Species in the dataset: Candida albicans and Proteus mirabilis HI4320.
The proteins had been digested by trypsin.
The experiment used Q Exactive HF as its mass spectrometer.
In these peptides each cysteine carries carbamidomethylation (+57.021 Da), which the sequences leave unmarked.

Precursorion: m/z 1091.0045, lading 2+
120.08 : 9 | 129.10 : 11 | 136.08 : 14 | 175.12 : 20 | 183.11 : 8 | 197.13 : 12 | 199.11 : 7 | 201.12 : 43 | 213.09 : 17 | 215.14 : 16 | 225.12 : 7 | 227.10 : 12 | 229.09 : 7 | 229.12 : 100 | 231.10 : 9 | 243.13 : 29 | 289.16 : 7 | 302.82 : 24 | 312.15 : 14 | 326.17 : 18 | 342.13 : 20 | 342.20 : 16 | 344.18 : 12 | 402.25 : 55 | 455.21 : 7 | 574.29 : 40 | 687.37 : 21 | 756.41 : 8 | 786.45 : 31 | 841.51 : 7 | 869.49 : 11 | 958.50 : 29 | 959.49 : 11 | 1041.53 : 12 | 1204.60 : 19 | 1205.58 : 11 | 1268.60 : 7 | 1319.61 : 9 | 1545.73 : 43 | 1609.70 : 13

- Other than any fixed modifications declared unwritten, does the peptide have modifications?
  Yes, as follows: oxidation on M10.

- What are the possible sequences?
  VEIETPEDYM[+15.9949]GDVIGDLNR
How sure: high
Not ruled out: none in contention

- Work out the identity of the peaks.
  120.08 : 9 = unassigned | 129.10 : 11 = unassigned | 136.08 : 14 = immonium Y | 175.12 : 20 = y1+ | 183.11 : 8 = unassigned | 197.13 : 12 = unassigned | 199.11 : 7 = int TP | 201.12 : 43 = a2+ | 213.09 : 17 = int ET-H2O | 215.14 : 16 = int EI-CO | 225.12 : 7 = int EI-H2O | 227.10 : 12 = int PE | 229.09 : 7 = unassigned | 229.12 : 100 = b2+ | 231.10 : 9 = int ET | 243.13 : 29 = int EI | 289.16 : 7 = y2+ | 302.82 : 24 = unassigned | 312.15 : 14 = unassigned | 326.17 : 18 = int IET-H2O | 342.13 : 20 = int PED | 342.20 : 16 = b3+ | 344.18 : 12 = int IET | 402.25 : 55 = y3+ | 455.21 : 7 = unassigned | 574.29 : 40 = y5+ | 687.37 : 21 = y6+ | 756.41 : 8 = unassigned | 786.45 : 31 = y7+ | 841.51 : 7 = unassigned | 869.49 : 11 = unassigned | 958.50 : 29 = y9+ | 959.49 : 11 = unassigned | 1041.53 : 12 = y10-CH4SO+ | 1204.60 : 19 = y11-CH4SO+ | 1205.58 : 11 = unassigned | 1268.60 : 7 = y11+ | 1319.61 : 9 = y12-CH4SO+ | 1545.73 : 43 = unassigned | 1609.70 : 13 = y14+

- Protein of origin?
  Elongation factor G (fusA, B4EYV7, Proteus mirabilis), residues 618 to 636.

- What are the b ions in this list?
  b2 and b3.

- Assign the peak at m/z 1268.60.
  Ion: y11+. m/z: 1268.60. Corresponds to the last 11 residues (YMGDVIGDLNR), charge 1+.

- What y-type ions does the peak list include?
  y1, y2, y3, y5, y6, y7, y9, y11 and y14.